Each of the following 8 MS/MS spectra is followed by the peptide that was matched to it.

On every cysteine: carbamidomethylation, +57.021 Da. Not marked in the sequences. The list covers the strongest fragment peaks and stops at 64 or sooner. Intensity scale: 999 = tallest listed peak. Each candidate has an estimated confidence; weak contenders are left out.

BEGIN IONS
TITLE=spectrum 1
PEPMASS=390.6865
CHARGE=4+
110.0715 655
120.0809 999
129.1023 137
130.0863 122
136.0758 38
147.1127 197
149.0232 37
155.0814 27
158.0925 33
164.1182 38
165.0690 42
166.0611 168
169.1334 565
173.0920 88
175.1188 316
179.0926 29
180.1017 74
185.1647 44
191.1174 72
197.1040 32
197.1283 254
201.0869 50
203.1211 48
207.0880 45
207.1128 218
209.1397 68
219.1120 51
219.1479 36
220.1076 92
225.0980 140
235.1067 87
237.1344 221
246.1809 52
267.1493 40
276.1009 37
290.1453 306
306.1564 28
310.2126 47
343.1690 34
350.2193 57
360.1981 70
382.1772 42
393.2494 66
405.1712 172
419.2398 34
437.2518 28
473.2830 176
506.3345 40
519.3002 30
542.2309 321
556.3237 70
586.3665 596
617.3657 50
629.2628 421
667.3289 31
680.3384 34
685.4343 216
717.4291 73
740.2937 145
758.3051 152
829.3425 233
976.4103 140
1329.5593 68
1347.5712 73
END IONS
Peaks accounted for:
| m/z | ion |
|---|---|
| 175.1188 | y1 |
| 290.1453 | y2 |
| 405.1712 | y3 |
| 542.2309 | y4 |
| 629.2628 | y5 |
| 758.3051 | y6 |
| 829.3425 | y7 |
| 976.4103 | y8 |
| 1347.5712 | y11 |
| 350.2193 | b3 |
| 437.2518 | b4 |
| 158.0925 | y1-17 |
| 740.2937 | y6-18 |
| 1329.5593 | y11-18 |
| 419.2398 | b4-18 |
| 185.1647 | a2 |
| 173.0920 | int. AE-28 |
| 191.1174 | int. FA-28 |
| 197.1040 | int. HS-28 |
| 201.0869 | int. AE |
| 207.0880 | int. HS-18 |
| 207.1128 | int. SF-28 |
| 209.1397 | int. VH-28 |
| 219.1120 | int. FA |
| 225.0980 | int. HS |
| 235.1067 | int. SF |
| 237.1344 | int. VH |
| 382.1772 | int. SFF |
| 110.0715 | imm(H) |
| 120.0809 | imm(F) |
Interpretation: IVHSFFAESHDDR (prob. 99%)
PTMs: none
Elemental formula: C69H98N20O22
Calculated monoisotopic mass: 1558.7165 Da
Order not fixed by the main ion series: I1-V2

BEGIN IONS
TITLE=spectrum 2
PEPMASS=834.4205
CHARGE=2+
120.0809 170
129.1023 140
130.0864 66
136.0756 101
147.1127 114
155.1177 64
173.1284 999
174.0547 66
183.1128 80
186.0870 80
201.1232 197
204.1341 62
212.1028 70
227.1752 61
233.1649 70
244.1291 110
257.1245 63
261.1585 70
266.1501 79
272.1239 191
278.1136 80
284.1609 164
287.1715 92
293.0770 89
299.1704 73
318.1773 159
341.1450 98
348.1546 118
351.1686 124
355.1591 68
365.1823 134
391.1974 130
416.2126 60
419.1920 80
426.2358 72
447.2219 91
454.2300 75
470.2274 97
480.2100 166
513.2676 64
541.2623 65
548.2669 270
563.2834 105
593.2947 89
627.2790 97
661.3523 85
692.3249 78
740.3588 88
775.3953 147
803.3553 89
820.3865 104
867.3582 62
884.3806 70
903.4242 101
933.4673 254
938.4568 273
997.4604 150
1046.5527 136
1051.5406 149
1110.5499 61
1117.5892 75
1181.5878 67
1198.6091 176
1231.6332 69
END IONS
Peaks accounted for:
| m/z | ion |
|---|---|
| 147.1127 | y1 |
| 351.1686 | y3 |
| 480.2100 | y4 |
| 627.2790 | y5 |
| 884.3806 | y7 |
| 997.4604 | y8 |
| 1110.5499 | y9 |
| 1181.5878 | y10 |
| 201.1232 | b2 |
| 129.1023 | y1-18 |
| 130.0864 | y1-17 |
| 287.1715 | y3-64 |
| 416.2126 | y4-64 |
| 563.2834 | y5-64 |
| 692.3249 | y6-64 |
| 820.3865 | y7-64 |
| 867.3582 | y7-17 |
| 933.4673 | y8-64 |
| 1046.5527 | y9-64 |
| 1117.5892 | y10-64 |
| 1231.6332 | y11-64 |
| 183.1128 | b2-18 |
| 284.1609 | b3-18 |
| 470.2274 | b5-17 |
| 541.2623 | b6-17 |
| 173.1284 | a2 |
| 257.1245 | int. ANA |
| 299.1704 | int. NAI |
| 120.0809 | imm(F) |
Interpretation: LSTANAIIQEFEGM(ox)K (prob. 99%)
PTMs: oxidation on M14
Elemental formula: C72H118N18O25S
Calculated monoisotopic mass: 1666.8236 Da
Order not fixed by the main ion series: L1-S2, T3-N5, Q9-E10, G13-M14

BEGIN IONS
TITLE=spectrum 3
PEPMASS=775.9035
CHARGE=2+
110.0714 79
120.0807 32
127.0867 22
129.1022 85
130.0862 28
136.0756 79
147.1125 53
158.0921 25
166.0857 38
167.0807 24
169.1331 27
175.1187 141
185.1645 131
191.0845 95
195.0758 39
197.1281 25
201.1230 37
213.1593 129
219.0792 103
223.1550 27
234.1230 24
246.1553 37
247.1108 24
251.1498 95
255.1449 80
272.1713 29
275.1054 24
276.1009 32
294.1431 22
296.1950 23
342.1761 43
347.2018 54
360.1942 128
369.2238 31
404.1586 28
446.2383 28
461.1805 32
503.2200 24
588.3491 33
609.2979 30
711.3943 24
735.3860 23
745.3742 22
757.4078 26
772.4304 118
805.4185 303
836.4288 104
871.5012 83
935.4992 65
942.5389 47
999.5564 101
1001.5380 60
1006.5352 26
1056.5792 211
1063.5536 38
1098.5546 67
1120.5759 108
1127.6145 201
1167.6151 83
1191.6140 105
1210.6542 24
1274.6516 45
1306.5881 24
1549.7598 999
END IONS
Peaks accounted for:
| m/z | ion |
|---|---|
| 175.1187 | y1 |
| 246.1553 | y2 |
| 347.2018 | y3 |
| 588.3491 | y5 |
| 735.3860 | y6 |
| 836.4288 | y7 |
| 935.4992 | y8 |
| 1006.5352 | y9 |
| 1063.5536 | y10 |
| 1120.5759 | y11 |
| 1191.6140 | y12 |
| 213.1593 | b2 |
| 360.1942 | b3 |
| 158.0921 | y1-17 |
| 772.4304 | y7-64 |
| 871.5012 | y8-64 |
| 942.5389 | y9-64 |
| 999.5564 | y10-64 |
| 1056.5792 | y11-64 |
| 1127.6145 | y12-64 |
| 1274.6516 | y13-64 |
| 296.1950 | b3-64 |
| 185.1645 | a2 |
| 276.1009 | int. M(ox)AG |
Interpretation: LVM(ox)AGGAVTM(ox)QLTAR (prob. 99%)
PTMs: oxidation on M3 and oxidation on M10
Elemental formula: C64H115N19O21S2
Calculated monoisotopic mass: 1549.7956 Da
Order not fixed by the main ion series: L1-V2, Q11-L12

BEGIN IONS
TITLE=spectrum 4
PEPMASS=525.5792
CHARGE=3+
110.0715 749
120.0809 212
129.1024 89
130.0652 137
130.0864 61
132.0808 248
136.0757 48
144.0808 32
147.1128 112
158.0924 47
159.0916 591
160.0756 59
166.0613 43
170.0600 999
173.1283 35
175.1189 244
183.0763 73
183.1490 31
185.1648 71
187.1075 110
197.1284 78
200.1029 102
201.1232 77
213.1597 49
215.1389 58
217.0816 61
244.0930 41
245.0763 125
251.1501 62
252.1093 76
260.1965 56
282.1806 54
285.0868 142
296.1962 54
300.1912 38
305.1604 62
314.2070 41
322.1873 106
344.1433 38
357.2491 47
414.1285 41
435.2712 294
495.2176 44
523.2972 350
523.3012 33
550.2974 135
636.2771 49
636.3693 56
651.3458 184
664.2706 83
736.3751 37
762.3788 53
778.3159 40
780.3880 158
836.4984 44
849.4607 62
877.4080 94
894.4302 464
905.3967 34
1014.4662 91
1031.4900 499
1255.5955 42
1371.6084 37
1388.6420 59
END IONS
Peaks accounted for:
| m/z | ion |
|---|---|
| 175.1189 | y1 |
| 322.1873 | y2 |
| 435.2712 | y3 |
| 550.2974 | y4 |
| 651.3458 | y5 |
| 780.3880 | y6 |
| 894.4302 | y7 |
| 1031.4900 | y8 |
| 1388.6420 | y11 |
| 158.0924 | y1-17 |
| 305.1604 | y2-17 |
| 762.3788 | y6-18 |
| 877.4080 | y7-17 |
| 1014.4662 | y8-17 |
| 1255.5955 | y10-18 |
| 1371.6084 | y11-17 |
| 778.3159 | b6-17 |
| 217.0816 | int. TD |
| 244.0930 | int. NE |
| 245.0763 | int. DE |
| 251.1501 | int. IH |
| 252.1093 | int. HN |
| 495.2176 | int. DEIH |
| 110.0715 | imm(H) |
| 120.0809 | imm(F) |
| 159.0916 | imm(W) |
Interpretation: WDEIHNETDIFR (prob. 99%)
PTMs: none
Elemental formula: C70H99N19O23
Calculated monoisotopic mass: 1573.7161 Da
Order not fixed by the main ion series: D2-I4

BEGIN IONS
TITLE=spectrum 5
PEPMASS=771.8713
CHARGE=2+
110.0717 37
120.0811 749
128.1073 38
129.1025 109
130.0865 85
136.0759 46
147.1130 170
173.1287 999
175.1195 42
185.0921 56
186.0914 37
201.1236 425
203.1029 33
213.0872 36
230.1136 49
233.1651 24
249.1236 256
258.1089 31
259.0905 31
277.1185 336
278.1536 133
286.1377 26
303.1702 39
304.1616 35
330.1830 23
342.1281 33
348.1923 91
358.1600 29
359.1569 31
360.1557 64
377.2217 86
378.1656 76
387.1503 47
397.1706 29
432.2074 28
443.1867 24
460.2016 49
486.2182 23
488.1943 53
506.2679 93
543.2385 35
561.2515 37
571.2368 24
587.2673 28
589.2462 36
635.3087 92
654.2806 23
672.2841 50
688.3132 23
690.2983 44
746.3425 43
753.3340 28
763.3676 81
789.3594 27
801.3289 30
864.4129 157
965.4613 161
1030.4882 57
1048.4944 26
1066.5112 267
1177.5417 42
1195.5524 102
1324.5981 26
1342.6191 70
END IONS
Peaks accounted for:
| m/z | ion |
|---|---|
| 147.1130 | y1 |
| 278.1536 | y2 |
| 377.2217 | y3 |
| 506.2679 | y4 |
| 635.3087 | y5 |
| 763.3676 | y6 |
| 864.4129 | y7 |
| 965.4613 | y8 |
| 1066.5112 | y9 |
| 1195.5524 | y10 |
| 1342.6191 | y11 |
| 201.1236 | b2 |
| 348.1923 | b3 |
| 129.1025 | y1-18 |
| 130.0865 | y1-17 |
| 746.3425 | y6-17 |
| 1048.4944 | y9-18 |
| 1177.5417 | y10-18 |
| 330.1830 | b3-18 |
| 173.1287 | a2 |
| 185.0921 | int. TT-18 |
| 203.1029 | int. TT |
| 230.1136 | int. TQ |
| 249.1236 | int. FE-28 |
| 258.1089 | int. QE |
| 259.0905 | int. EE |
| 277.1185 | int. FE |
| 358.1600 | int. EEV |
| 359.1569 | int. TQE |
| 360.1557 | int. FET-18 |
| 378.1656 | int. FET |
| 387.1503 | int. QEE |
| 432.2074 | int. TTTQ |
| 460.2016 | int. TTQE |
| 486.2182 | int. QEEV |
| 120.0811 | imm(F) |
Interpretation: SIFETTTQEEVMK (prob. 99%)
PTMs: none
Elemental formula: C66H107N15O25S
Calculated monoisotopic mass: 1541.7283 Da
Order not fixed by the main ion series: S1-I2

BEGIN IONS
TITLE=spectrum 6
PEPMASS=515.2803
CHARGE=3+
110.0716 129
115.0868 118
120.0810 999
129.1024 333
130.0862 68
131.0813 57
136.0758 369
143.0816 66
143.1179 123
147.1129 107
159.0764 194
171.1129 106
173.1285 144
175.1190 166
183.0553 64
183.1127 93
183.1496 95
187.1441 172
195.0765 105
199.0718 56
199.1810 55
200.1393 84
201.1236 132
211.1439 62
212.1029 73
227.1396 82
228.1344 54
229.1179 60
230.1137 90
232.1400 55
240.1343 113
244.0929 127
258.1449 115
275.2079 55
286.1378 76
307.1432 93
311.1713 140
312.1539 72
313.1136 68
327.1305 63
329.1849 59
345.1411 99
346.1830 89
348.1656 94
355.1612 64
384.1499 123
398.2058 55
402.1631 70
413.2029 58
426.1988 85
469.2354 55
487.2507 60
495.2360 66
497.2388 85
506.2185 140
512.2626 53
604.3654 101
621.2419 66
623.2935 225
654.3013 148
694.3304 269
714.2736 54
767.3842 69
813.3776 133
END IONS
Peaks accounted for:
| m/z | ion |
|---|---|
| 147.1129 | y1 |
| 275.2079 | y2 |
| 604.3654 | y5 |
| 348.1656 | b3 |
| 495.2360 | b4 |
| 623.2935 | b5 |
| 312.1539 | b5^2+ |
| 694.3304 | b6 |
| 129.1024 | y1-18 |
| 130.0862 | y1-17 |
| 183.1127 | a2 |
| 512.2626 | int. VHFQ |
| 110.0716 | imm(H) |
| 120.0810 | imm(F) |
Interpretation: (pyro)-QVHFQAFVESLKK (prob. 99%)
PTMs: cyclisation to pyroglutamate on the N-terminus
Elemental formula: C73H110N18O19
Calculated monoisotopic mass: 1542.8195 Da
Order not fixed by the main ion series: Q1-H3, F7-V8, E9-L11

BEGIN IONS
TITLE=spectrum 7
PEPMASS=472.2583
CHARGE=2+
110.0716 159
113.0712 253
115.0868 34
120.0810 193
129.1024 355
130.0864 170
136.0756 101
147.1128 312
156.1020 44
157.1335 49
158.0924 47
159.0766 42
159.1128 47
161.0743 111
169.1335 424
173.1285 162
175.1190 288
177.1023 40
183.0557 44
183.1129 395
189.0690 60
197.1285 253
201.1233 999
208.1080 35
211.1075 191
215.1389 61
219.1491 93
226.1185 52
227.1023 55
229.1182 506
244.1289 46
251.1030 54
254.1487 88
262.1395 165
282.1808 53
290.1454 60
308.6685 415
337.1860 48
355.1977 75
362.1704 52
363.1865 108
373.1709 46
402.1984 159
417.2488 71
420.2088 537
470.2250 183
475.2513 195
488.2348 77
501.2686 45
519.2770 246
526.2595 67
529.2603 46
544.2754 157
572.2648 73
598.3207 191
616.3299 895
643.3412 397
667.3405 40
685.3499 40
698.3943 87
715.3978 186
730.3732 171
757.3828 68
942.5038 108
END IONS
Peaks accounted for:
| m/z | ion |
|---|---|
| 147.1128 | y1 |
| 262.1395 | y2 |
| 363.1865 | y3 |
| 420.2088 | y4 |
| 519.2770 | y5 |
| 616.3299 | y6 |
| 308.6685 | y6^2+ |
| 715.3978 | y7 |
| 229.1182 | b2 |
| 129.1024 | y1-18 |
| 130.0864 | y1-17 |
| 244.1289 | y2-18 |
| 402.1984 | y4-18 |
| 501.2686 | y5-18 |
| 598.3207 | y6-18 |
| 211.1075 | b2-18 |
| 201.1233 | a2 |
| 159.0766 | int. GT |
| 169.1335 | int. VP-28 |
| 197.1285 | int. VP |
| 254.1487 | int. PVG |
| 355.1977 | int. PVGT |
| 373.1709 | int. VGTD |
| 470.2250 | int. PVGTD |
Interpretation: EVVPVGTDK (prob. 99%)
PTMs: none
Elemental formula: C41H70N10O15
Calculated monoisotopic mass: 942.5022 Da
Order not fixed by the main ion series: E1-V2

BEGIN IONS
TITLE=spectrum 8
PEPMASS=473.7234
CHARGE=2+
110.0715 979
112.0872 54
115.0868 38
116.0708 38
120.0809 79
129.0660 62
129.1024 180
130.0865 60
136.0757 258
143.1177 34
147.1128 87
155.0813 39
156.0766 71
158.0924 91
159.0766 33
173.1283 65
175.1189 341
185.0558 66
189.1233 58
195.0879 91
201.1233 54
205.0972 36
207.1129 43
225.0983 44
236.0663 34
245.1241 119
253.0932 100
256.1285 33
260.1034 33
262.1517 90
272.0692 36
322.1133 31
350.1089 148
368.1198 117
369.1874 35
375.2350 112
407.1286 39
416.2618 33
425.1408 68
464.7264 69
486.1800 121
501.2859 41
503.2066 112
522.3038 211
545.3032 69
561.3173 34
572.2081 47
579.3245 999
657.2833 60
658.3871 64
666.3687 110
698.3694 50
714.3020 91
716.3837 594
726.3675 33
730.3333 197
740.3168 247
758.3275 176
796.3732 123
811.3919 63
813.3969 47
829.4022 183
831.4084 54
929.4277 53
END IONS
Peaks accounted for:
| m/z | ion |
|---|---|
| 175.1189 | y1 |
| 262.1517 | y2 |
| 375.2350 | y3 |
| 522.3038 | y4 |
| 579.3245 | y5 |
| 716.3837 | y6 |
| 831.4084 | y7 |
| 368.1198 | b3 |
| 425.1408 | b4 |
| 572.2081 | b5 |
| 158.0924 | y1-17 |
| 245.1241 | y2-17 |
| 561.3173 | y5-18 |
| 698.3694 | y6-18 |
| 813.3969 | y7-18 |
| 350.1089 | b3-18 |
| 407.1286 | b4-18 |
| 173.1283 | int. IS-28 |
| 195.0879 | int. HG |
| 201.1233 | int. IS |
| 205.0972 | int. GF |
| 225.0983 | int. DH-28 |
| 253.0932 | int. DH |
| 110.0715 | imm(H) |
| 112.0872 | imm(R-17) |
| 120.0809 | imm(F) |
Interpretation: DDHGFISR (prob. 99%)
PTMs: none
Elemental formula: C40H59N13O14
Calculated monoisotopic mass: 945.4304 Da
Order not fixed by the main ion series: none

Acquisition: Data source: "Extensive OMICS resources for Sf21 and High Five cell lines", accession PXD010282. Species in the dataset: Spodoptera frugiperda and Trichoplusia ni. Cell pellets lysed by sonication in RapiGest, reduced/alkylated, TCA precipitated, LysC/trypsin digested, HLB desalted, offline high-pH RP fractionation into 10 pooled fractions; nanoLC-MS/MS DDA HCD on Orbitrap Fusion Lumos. The proteins had been digested by trypsin. Fragments with a clear isotope pattern were recalculated as singly charged ions.